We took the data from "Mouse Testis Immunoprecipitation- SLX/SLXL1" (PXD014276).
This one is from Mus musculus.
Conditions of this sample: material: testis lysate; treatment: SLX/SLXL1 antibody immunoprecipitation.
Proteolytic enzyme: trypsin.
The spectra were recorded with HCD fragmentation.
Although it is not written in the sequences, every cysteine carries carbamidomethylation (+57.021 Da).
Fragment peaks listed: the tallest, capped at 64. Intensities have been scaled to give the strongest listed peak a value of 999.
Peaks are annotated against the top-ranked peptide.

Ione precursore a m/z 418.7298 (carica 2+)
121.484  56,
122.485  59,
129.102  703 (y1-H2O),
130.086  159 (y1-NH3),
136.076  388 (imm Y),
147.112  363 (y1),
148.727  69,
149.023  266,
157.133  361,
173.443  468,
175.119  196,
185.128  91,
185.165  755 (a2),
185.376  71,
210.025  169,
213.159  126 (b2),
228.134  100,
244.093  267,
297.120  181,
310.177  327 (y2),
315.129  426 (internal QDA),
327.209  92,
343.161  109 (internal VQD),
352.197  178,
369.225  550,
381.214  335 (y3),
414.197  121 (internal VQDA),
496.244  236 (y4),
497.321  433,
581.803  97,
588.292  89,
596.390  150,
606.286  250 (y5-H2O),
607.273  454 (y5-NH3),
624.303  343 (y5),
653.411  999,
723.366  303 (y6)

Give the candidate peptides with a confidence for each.
- IVQDAYK - 99%

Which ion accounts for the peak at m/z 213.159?
m/z 213.159 represents b2, namely the first 2 residues (IV), charge 1+.